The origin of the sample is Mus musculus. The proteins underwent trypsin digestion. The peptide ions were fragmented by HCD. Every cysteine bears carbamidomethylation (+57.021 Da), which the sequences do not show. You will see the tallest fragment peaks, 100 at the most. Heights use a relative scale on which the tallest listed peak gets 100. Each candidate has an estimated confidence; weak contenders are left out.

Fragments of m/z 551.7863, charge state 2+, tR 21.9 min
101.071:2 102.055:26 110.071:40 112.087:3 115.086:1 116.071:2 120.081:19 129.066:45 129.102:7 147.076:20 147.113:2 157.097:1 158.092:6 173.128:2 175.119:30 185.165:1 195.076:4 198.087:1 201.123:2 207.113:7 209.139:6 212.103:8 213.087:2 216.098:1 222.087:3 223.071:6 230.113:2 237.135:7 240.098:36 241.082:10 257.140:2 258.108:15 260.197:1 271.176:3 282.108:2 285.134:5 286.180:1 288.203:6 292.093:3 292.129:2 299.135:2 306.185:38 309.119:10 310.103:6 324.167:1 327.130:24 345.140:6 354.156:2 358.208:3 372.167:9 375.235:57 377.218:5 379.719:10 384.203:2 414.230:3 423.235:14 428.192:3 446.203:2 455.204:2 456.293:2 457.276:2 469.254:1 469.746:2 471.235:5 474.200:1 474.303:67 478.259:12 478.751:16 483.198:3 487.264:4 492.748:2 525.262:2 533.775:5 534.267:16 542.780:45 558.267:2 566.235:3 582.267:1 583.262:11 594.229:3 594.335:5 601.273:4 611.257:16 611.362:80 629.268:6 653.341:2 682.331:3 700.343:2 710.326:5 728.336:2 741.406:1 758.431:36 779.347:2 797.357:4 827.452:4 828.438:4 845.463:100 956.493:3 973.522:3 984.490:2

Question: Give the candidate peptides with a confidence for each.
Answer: EQSFHVSLR
Match confidence: 99%
Other candidates: none

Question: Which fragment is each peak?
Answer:
175.12	y1
288.20	y2
375.24	y3
474.30	y4
611.36	y5
306.19	y5++
758.43	y6
379.72	y6++
845.46	y7
423.24	y7++
973.52	y8
487.26	y8++
258.11	b2
345.14	b3
629.27	b5
728.34	b6
158.09	y1-NH3
271.18	y2-NH3
358.21	y3-NH3
456.29	y4-H2O
457.28	y4-NH3
594.34	y5-NH3
741.41	y6-NH3
827.45	y7-H2O
828.44	y7-NH3
414.23	y7-H2O++
956.49	y8-NH3
478.26	y8-H2O++
478.75	y8-NH3++
240.10	b2-H2O
241.08	b2-NH3
327.13	b3-H2O
474.20	b4-H2O
611.26	b5-H2O
710.33	b6-H2O
797.36	b7-H2O
102.06	a1
230.11	a2
601.27	a5
700.34	a6
542.78	p-H2O++
173.13	internal SL-CO
198.09	internal QS-H2O
201.12	internal SL
209.14	internal HV-CO
216.10	internal QS
237.14	internal HV
257.14	internal FH-CO
285.13	internal FH
324.17	internal HVS
354.16	internal SFH-H2O
372.17	internal SFH
384.20	internal FHV
471.24	internal SFHV
101.07	immonium Q
110.07	immonium H
112.09	immonium R-NH3
120.08	immonium F

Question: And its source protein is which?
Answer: H-2 class I histocompatibility antigen, Q10 alpha chain (H2-Q10, P01898), residues 95 to 103 (shared; other genes: 1).

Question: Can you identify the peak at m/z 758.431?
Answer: m/z 758.431 is assigned as y6, that is, the last 6 residues (FHVSLR), charge 1+.

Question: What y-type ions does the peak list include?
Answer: y1, y2, y3, y4, y5, y6, y7 and y8.

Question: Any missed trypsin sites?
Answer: None present.